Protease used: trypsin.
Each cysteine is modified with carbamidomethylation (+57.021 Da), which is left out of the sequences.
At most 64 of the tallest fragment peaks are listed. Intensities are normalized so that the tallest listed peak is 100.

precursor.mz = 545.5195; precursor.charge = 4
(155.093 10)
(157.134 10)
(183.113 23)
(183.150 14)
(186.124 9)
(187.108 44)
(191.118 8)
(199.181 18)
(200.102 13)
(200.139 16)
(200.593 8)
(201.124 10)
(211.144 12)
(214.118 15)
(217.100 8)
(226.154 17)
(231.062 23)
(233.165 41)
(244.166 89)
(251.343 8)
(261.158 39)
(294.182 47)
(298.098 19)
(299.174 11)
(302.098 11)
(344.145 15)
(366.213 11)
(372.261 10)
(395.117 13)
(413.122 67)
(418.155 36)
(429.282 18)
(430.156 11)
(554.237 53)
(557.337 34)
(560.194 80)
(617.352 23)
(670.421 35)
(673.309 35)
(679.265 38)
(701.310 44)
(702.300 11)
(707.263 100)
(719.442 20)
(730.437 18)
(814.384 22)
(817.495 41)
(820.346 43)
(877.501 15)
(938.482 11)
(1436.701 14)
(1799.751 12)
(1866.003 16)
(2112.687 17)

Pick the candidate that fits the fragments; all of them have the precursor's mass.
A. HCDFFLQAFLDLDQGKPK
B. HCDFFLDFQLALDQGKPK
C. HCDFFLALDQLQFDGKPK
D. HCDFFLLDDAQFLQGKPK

Selected: D, HCDFFLLDDAQFLQGKPK.

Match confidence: 99%
Peak assignments:
244.166,y2+
372.261,y3+
429.282,y4+
557.337,y5+
670.421,y6+
817.495,y7+
298.098,b2+
413.122,b3+
560.194,b4+
707.263,b5+
820.346,b6+
226.154,y2-H2O+
395.117,b3-H2O+
679.265,a5+
299.174,int(LQG)
302.098,int(DDA)
344.145,int(LDD)
430.156,int(DDAQ)